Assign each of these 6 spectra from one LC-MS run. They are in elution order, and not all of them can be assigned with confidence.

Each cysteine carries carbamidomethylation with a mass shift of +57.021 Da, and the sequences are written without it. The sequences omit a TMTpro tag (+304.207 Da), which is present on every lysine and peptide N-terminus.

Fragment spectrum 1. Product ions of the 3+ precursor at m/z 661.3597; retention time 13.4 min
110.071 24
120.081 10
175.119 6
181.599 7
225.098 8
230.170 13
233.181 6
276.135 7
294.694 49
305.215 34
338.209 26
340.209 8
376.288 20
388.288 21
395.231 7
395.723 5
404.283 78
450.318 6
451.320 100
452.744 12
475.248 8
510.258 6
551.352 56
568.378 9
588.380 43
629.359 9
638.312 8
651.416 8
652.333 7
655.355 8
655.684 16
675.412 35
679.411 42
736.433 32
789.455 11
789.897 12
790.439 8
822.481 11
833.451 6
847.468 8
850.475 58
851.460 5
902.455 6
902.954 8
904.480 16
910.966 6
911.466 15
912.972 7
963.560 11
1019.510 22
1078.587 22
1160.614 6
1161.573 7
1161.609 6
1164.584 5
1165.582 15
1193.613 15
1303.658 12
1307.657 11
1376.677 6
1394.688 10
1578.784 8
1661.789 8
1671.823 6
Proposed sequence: VFQGNLDN[Deamidated]NSHK [0.85] or VFQGNLDNN[Deamidated]SHK [0.10]
The peaks do not settle the modification site.
Molecular formula: C74[13C]14H138N20[15N]4O27
Explained peaks (first sequence):
ion	m/z
immonium H	110.071
immonium F	120.081
int SH	225.098
int FQ	276.135
y2^2+	294.694
cleaved tag	305.215
y3^2+	338.209
a1	376.288
y4^2+	395.231
b1	404.283
y1	451.320
y5^2+	452.744
y6^2+	510.258
b2	551.352
y2	588.380
a3	651.416
y9^2+	652.333
precursor-H2O^3+	655.355
precursor-NH3^3+	655.684
y3	675.412
b3	679.411
b4	736.433
y4	789.455
y11^2+	789.897
a5	822.481
b5-NH3	833.451
b5	850.475
y5	904.480
b6	963.560
y6	1019.510
b7	1078.587
b8	1193.613
y9	1303.658
b9	1307.657
b10-H2O	1376.677
b10	1394.688
y11	1578.784

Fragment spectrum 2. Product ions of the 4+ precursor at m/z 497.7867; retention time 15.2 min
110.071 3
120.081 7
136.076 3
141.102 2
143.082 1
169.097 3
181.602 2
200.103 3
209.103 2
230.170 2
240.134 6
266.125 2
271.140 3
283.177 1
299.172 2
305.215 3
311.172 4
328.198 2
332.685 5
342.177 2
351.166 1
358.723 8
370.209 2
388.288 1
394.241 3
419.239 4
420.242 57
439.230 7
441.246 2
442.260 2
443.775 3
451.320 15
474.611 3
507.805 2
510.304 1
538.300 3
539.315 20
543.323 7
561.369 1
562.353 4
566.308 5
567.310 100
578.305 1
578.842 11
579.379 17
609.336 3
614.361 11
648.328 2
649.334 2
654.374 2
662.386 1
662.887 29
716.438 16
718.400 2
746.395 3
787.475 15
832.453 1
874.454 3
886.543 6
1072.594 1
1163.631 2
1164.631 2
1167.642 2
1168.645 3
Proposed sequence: DFPPAAAQVAHQK [0.99]
Molecular formula: C78[13C]14H144N20[15N]4O24
Explained peaks:
ion	m/z
immonium H	110.071
immonium F	120.081
int PA-CO	141.102
int AA	143.082
int PA	169.097
int AQ	200.103
int AH	209.103
int PAA	240.134
int HQ	266.125
int AAQ	271.140
int AQV	299.172
cleaved tag	305.215
int PAAA	311.172
int AAAQ	342.177
y3^2+	358.723
int AAQV	370.209
y4^2+	394.241
b1	420.242
int PAAAQ	439.230
y10^3+	442.260
y5^2+	443.775
y1	451.320
y11^3+	474.611
y6^2+	507.805
int PAAAQV	538.300
a2	539.315
y7^2+	543.323
y2-H2O	561.369
y2-NH3	562.353
b2	567.310
y8^2+	578.842
y2	579.379
y9^2+	614.361
y10-NH3^2+	654.374
y10^2+	662.887
y3	716.438
y4	787.475
b5	832.453
y5	886.543

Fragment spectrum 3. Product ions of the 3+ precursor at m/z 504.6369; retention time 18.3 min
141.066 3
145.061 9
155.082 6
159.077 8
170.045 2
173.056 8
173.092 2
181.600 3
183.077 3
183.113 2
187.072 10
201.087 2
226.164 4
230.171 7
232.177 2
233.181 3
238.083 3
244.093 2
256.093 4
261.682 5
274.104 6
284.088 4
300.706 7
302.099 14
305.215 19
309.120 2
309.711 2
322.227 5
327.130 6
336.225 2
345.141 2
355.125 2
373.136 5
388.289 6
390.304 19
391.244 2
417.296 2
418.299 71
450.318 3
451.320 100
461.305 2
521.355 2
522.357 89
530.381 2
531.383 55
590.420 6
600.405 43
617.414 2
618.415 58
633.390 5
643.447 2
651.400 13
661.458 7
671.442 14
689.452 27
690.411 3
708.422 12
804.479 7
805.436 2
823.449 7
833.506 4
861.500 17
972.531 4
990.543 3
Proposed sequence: ILSAN[Deamidated]GEAK [0.99]
Molecular formula: C54[13C]14H116N12[15N]4O21
Explained peaks:
ion	m/z
int SA-H2O	141.066
int N[Deamidated]G-CO	145.061
int SA	159.077
int N[Deamidated]G	173.056
int EA-CO	173.092
int EA-H2O	183.077
int AN[Deamidated]	187.072
int EA	201.087
y1^2+	226.164
int AN[Deamidated]G	244.093
int SAN[Deamidated]-H2O	256.093
y2^2+	261.682
int SAN[Deamidated]	274.104
int N[Deamidated]GE-H2O	284.088
int N[Deamidated]GE	302.099
cleaved tag	305.215
int AN[Deamidated]GE	373.136
a1	390.304
b1	418.299
y1	451.320
y2	522.357
b2	531.383
a3	590.420
b3-H2O	600.405
b3	618.415
y3-H2O	633.390
y3	651.400
a4	661.458
b4-H2O	671.442
b4	689.452
y4-H2O	690.411
y4	708.422
b5	804.479
y5-H2O	805.436
y5	823.449
a6	833.506
b6	861.500
b7-H2O	972.531
b7	990.543

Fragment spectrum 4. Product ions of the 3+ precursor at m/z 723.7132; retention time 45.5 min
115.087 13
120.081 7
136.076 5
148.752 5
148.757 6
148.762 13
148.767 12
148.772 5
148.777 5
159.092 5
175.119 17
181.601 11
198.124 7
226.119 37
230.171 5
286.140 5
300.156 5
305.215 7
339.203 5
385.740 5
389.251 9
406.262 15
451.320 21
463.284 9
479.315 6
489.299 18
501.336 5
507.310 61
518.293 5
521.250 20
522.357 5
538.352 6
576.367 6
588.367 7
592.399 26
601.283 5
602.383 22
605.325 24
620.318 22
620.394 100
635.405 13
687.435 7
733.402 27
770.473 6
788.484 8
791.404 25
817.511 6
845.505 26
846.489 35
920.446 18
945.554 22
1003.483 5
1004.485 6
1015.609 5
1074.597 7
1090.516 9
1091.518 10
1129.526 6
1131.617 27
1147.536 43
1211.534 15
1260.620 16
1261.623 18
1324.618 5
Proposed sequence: TTIPQIGSM[Oxidation]EWSETLR [0.99]
Molecular formula: C88[13C]7H154N22[15N]2O31S
Explained peaks:
ion	m/z
immonium W	159.092
y1	175.119
int PQ-CO	198.124
int PQ	226.119
cleaved tag	305.215
int IPQ	339.203
y3	389.251
b1	406.262
a2	479.315
b2-H2O	489.299
b2	507.310
y4	518.293
a3	592.399
b3-H2O	602.383
y5	605.325
b3	620.394
y6	791.404
a5	817.511
b5	845.505
y7	920.446
y8-CH4SO	1003.483
y8-CH4SO 13C	1004.485
b7	1015.609
y9-CH4SO	1090.516
y9-CH4SO 13C	1091.518
y10-CH4SO	1147.536
y10	1211.534
y11-CH4SO	1260.620
y11-CH4SO 13C	1261.623
y11	1324.618

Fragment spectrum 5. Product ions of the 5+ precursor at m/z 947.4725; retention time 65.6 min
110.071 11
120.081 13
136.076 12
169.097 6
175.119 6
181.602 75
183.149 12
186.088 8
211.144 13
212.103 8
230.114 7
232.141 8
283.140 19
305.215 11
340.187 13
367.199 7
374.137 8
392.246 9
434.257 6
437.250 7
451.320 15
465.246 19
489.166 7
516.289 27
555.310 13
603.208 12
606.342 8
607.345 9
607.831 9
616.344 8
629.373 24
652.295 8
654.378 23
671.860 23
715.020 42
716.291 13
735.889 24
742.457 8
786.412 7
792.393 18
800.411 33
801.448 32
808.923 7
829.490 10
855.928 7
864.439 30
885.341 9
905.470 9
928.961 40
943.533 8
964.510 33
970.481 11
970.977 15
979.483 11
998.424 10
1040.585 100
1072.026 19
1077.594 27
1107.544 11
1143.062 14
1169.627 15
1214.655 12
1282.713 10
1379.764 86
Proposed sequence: SYVFYLHQQEQETQGAAAPANPEM[Oxidation]DNLPLEPNSILGQVGR selected as M+1 [0.80] or SYVFYLHQQEQETQGAAAP[Oxidation]ANPEMDNLPLEPNSILGQVGR selected as M+1 [0.05] or SYVFYLHQQEQETQGAAAPANP[Oxidation]EMDNLPLEPNSILGQVGR selected as M+1 [0.05]
The peaks do not settle the modification site.
Explained peaks (first sequence):
ion	m/z
immonium H	110.071
immonium F	120.081
immonium Y	136.076
int AP	169.097
y1	175.119
int LP-CO	183.149
int QG	186.088
int LP	211.144
int NP	212.103
int TQ	230.114
y2	232.141
int PAN	283.140
cleaved tag	305.215
int PLE	340.187
int PEM[Oxidation]	374.137
b1	392.246
int PEM[Oxidation]D	489.166
y5	516.289
b2	555.310
int PEM[Oxidation]DN	603.208
b7^2+	607.831
y6	629.373
b3	654.378
b8^2+	671.860
int PEM[Oxidation]DNL	716.291
b9^2+	735.889
y7	742.457
b10^2+	800.411
b4	801.448
y8	829.490
b11-NH3^2+	855.928
b11^2+	864.439
b12^2+	928.961
y9	943.533
b5	964.510
b13-H2O^2+	970.481
b13-NH3^2+	970.977
b13^2+	979.483
y10	1040.585
b15^2+	1072.026
b6	1077.594
b16^2+	1107.544
b17^2+	1143.062
y11	1169.627
b7	1214.655
y12	1282.713
y13	1379.764

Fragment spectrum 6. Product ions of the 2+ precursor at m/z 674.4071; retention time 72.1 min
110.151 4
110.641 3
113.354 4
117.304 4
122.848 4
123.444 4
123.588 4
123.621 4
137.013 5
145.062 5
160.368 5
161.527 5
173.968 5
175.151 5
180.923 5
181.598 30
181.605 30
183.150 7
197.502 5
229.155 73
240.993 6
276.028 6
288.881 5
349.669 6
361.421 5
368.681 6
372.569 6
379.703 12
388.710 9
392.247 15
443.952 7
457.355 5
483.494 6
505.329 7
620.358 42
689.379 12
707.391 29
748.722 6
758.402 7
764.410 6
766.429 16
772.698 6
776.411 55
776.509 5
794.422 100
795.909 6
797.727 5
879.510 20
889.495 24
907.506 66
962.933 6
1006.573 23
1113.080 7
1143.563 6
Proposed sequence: SIDSSIVLPL [0.99]
Molecular formula: C55[13C]7H107N11[15N]2O19
Explained peaks:
ion	m/z
y2	229.155
b1	392.247
b2	505.329
b3	620.358
b4-H2O	689.379
b4	707.391
a5	766.429
b5-H2O	776.411
b5	794.422
a6	879.510
b6-H2O	889.495
b6	907.506
b7	1006.573

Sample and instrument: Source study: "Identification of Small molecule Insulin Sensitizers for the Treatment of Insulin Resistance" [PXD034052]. Taxon: Mus musculus. Sample conditions: multiplex: pooled TMTpro-16plex channels of mixed experimental conditions. The peptides result from digestion with trypsin. Mass spectrometer: Orbitrap Eclipse. Fragmentation method: HCD.